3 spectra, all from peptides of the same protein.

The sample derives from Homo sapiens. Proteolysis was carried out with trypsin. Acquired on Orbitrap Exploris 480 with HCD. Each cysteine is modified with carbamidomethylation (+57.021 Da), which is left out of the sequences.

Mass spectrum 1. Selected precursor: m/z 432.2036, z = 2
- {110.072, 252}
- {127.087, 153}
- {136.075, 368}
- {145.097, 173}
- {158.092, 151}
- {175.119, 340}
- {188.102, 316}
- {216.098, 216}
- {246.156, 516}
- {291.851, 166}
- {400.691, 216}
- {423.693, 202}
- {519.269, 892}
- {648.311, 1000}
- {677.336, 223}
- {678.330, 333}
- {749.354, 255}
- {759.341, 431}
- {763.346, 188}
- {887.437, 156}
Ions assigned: y1 +R at 175.119, y2 +A at 246.156, y4 +CL at 519.269, y5 +E at 648.311, y6 +T at 749.354, b2 +NT at 216.098, y1-NH3 at 158.092, a2 at 188.102, precursor-NH3++ at 423.693
Matches:
#1 NTECLAR (prob. 0.99)

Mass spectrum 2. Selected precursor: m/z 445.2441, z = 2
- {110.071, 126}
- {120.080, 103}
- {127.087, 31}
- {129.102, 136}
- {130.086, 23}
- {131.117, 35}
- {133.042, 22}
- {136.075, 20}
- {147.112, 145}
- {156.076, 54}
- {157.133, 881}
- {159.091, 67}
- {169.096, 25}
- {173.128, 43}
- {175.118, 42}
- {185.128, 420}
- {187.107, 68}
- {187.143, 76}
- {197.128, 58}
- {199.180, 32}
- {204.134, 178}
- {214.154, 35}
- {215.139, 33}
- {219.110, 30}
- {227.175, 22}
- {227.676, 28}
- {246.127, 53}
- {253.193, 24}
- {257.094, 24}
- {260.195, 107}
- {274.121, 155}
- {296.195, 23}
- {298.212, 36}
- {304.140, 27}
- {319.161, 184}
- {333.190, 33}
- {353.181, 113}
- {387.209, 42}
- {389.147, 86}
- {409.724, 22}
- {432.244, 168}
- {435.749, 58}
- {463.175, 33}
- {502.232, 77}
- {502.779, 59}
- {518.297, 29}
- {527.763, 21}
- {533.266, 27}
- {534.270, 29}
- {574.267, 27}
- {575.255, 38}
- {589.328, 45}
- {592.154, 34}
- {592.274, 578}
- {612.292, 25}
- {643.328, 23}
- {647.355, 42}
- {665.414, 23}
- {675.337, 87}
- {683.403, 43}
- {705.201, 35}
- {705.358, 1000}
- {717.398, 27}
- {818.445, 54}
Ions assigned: y1 +K at 147.112, y2 +G at 204.134, y3 +D at 319.161, y4 +L at 432.244, y5 +C at 592.274, y6 +L at 705.358, y6++ at 353.181, y7 +L at 818.445, y7++ at 409.724, b2 +AL at 185.128, b3 +L at 298.212, y1-H2O at 129.102, y1-NH3 at 130.086, y2-NH3 at 187.107, y5-H2O at 574.267, a2 at 157.133, int(LL-CO) at 199.180, int(LL) at 227.175, int(LC-CO) at 246.127, int(LC) at 274.121, int(CLD) at 389.147, int(LCLD) at 502.232, C(cam) immonium at 133.042
Matches:
#1 ALLCLDGK (prob. 0.99)

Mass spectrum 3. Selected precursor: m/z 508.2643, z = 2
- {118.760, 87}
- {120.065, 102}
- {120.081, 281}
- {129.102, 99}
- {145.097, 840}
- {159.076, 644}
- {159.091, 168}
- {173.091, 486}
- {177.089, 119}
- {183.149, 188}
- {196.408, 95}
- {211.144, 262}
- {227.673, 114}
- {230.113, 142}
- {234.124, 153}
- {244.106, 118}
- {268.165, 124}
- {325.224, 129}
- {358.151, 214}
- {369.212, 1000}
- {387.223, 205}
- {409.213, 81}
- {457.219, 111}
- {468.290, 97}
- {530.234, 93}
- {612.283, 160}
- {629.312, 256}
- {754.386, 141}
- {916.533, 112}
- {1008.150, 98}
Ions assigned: y1 +T at 120.065, y2 +G at 177.089, y4 +PI at 387.223, b2 +TA at 173.091, b3 +G at 230.113, b5 +WN at 530.234, b6 +V at 629.312, y2-H2O at 159.076, y4-H2O at 369.212, y5-H2O at 468.290, b6-NH3 at 612.283, a2 at 145.097, int(PI-CO) at 183.149, int(PI) at 211.144, int(GW) at 244.106, int(PIG) at 268.165, int(GWN) at 358.151, int(GWNV) at 457.219, W immonium at 159.091
Matches:
#1 TAGWNVPIGT (prob. 0.99)

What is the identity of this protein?
Lactotransferrin (LTF, P02788).

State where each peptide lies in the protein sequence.
TAGWNVPIGT (141-150), ALLCLDGK (591-598), NTECLAR (665-671).

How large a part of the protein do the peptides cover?
25/710 residues (4%).